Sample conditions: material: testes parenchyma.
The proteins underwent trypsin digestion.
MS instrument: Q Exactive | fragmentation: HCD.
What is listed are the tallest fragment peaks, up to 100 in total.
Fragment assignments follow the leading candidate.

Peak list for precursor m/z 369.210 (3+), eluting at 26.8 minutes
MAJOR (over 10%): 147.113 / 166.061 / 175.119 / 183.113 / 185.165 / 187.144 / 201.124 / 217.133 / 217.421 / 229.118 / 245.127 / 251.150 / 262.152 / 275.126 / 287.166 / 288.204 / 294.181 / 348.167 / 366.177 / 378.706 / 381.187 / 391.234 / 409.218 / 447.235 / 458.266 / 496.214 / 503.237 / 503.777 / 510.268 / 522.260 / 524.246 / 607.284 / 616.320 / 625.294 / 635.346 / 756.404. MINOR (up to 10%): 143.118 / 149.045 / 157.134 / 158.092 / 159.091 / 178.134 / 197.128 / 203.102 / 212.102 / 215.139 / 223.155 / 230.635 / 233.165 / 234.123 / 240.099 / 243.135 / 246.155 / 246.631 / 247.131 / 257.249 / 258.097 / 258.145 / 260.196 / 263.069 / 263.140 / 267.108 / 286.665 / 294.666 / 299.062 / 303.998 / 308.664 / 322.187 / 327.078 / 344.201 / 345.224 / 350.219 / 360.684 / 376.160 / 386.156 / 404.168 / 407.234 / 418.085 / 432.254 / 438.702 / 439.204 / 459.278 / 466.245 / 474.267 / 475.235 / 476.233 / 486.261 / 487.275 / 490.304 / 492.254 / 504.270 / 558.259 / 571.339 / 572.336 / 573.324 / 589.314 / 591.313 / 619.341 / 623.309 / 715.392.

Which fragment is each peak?
147.113 → y1
294.181 → y2
391.234 → y3
490.304 → y4
619.341 → y5
756.404 → y6
378.706 → y6++
447.235 → y7++
503.777 → y8++
350.219 → b3
487.275 → b4
616.320 → b5
308.664 → b5++
715.392 → b6
185.165 → a2
348.167 → internal HEV-H2O
366.177 → internal HEV
386.156 → internal HHE-H2O
404.168 → internal HHE
503.237 → internal HHEV

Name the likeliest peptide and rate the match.
VIHHEVPFK
Certainty: high, 99%
Runners-up: none in contention

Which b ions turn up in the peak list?
b3, b4, b5 and b6.

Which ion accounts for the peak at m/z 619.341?
At m/z 619.341: y5, corresponding to the last 5 residues (EVPFK), charge 1+.

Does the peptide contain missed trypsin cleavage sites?
None.

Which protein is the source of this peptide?
Transforming growth factor beta receptor type 3 (TGFBR3, A0A3Q1M0W4), residues 765 to 773.